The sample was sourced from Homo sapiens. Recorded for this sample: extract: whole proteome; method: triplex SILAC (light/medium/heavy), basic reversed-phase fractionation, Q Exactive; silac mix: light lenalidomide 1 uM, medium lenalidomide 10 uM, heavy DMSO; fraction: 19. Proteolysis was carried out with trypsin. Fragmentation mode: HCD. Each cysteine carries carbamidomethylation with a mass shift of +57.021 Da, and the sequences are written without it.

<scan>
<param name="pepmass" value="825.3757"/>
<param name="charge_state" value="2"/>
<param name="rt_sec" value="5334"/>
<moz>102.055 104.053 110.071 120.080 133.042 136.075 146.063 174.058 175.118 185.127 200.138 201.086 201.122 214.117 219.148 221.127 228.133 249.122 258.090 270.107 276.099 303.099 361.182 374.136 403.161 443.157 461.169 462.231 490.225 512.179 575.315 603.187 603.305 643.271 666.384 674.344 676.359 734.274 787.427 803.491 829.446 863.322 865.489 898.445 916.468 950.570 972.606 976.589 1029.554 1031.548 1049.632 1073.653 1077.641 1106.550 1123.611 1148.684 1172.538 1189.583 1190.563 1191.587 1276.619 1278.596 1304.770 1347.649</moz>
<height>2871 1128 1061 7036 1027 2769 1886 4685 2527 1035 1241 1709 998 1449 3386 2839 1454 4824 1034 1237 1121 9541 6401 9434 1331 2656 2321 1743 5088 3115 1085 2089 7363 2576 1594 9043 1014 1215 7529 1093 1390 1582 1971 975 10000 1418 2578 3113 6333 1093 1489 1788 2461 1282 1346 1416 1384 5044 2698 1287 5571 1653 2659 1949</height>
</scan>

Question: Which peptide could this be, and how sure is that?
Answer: [Acetyl]-MEASCLELALEGER
Conf.: 0.99
Runners-up: none

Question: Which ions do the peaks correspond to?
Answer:
imm E 102.06
imm M 104.05
imm C(cam) 133.04
a1 146.06
b1 174.06
y1 175.12
int. LA 185.13
int. EA 201.09
b2 303.10
y3 361.18
b3 374.14
int. CLE 403.16
b4-H2O 443.16
b4 461.17
y4 490.23
b5-H2O 603.19
y5 603.31
y6 674.34
b6 734.27
y7 787.43
b7 863.32
y8 916.47
y9 1029.55
y10 1189.58
y11 1276.62
y12 1347.65

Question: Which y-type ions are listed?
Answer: y1, y3, y4, y5, y6, y7, y8, y9, y10, y11 and y12.